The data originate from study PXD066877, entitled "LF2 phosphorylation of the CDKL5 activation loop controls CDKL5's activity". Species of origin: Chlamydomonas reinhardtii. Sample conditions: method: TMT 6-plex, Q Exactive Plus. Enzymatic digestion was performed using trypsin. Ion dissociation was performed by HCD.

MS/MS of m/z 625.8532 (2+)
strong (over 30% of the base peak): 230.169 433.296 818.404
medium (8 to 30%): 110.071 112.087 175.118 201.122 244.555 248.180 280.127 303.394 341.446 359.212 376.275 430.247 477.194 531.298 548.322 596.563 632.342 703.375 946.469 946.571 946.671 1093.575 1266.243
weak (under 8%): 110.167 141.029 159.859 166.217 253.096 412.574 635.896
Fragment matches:
376.275: y1
433.296: y2
548.322: y3
359.212: b1
430.247: b2
531.298: b3
632.342: b4
703.375: b5
818.404: b6
230.169: cleaved tag
Possible identities:
#1 [TMT6plex]-EATTADGK[TMT6plex] | 99%
Modifications: a TMT 6/10/11-plex tag on the N-terminus and a TMT 6/10/11-plex tag on K8
Formula: C47[13C]8H93N11[15N]2O19
Monoisotopic mass: 1249.6920 Da
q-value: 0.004
From protein: Heterokaryon incompatibility domain-containing protein (CHLRE_05g245500v5, A0A2K3DS71)
Residues: 2088-2095
Organism: Chlamydomonas reinhardtii
Precursor neutral mass: 1249.692 Da